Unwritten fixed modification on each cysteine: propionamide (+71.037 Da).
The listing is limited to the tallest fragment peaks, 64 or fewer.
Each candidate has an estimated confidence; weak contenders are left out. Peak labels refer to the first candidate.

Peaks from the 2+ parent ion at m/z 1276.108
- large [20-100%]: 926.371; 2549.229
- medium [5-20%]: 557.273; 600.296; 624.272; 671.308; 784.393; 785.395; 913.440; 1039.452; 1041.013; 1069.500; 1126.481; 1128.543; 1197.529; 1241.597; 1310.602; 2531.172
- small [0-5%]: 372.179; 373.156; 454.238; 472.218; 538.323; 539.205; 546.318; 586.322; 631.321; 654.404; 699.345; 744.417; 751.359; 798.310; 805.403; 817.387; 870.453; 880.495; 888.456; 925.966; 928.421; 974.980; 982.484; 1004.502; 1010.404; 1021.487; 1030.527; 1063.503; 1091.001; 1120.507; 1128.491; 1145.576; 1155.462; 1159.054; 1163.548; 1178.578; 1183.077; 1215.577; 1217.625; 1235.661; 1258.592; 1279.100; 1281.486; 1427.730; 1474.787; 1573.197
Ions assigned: 373.156 (b3+); 472.218 (b4+); 624.272 (y5+); 671.308 (b6+); 784.393 (b7+); 798.310 (y6+); 913.440 (b8+); 926.371 (y7+); 1039.452 (y8+); 1126.481 (y9+); 1128.543 (b10+); 1183.077 (y20++); 1197.529 (y10+); 1241.597 (b11+); 1310.602 (y11+)
Candidate sequences:
* DAWVQAIESQILASLQCCESSK (almost certain, 99%)
Calculated mass: 2550.2094 Da
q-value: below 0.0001
Precursor neutral mass: 2550.201 Da
Order not fixed by the main ion series: D1-A2, Q5-A6, S9-Q10, C18-K22

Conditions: The analysed material came from Homo sapiens. Sample conditions: material: cerebral cortex; clinical group: chronic traumatic encephalopathy; extract: sarkosyl-insoluble fraction. Proteolysis was carried out with trypsin. The measurements were made on timsTOF Pro.